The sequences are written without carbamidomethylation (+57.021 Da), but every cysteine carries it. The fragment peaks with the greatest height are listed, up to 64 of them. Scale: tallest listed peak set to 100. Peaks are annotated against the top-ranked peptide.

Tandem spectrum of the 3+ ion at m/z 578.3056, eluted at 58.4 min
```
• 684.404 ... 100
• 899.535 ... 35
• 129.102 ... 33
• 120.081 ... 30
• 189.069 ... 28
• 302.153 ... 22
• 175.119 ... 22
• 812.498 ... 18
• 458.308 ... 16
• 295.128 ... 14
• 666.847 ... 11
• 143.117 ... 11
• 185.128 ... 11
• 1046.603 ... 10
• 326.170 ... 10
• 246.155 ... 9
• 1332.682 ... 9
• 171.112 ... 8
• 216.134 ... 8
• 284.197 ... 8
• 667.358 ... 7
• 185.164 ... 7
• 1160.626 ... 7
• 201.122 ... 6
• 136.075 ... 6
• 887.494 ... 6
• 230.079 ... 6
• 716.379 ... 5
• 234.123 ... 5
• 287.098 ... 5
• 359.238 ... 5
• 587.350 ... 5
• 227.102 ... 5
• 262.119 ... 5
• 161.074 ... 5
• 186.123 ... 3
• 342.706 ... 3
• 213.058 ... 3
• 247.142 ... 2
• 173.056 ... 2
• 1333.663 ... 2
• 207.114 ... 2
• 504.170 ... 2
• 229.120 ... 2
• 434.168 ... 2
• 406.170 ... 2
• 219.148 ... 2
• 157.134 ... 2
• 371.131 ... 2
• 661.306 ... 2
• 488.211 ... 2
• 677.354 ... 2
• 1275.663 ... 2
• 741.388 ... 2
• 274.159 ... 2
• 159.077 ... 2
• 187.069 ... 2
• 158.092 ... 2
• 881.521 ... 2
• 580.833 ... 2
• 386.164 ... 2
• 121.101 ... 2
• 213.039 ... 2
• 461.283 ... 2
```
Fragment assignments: none
Shortlist: no confident match
Precursor neutral mass: 1731.895 Da

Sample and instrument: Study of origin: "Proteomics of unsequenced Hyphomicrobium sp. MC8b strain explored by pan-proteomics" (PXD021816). The material is from Hyphomicrobium sp. MC8b. The sample: strain: MC8b; material: cells; medium: mineral minimal medium; time: exponential phase; genome: PRJEB40967. Proteins were cut into peptides with trypsin. Instrument: Q Exactive HF.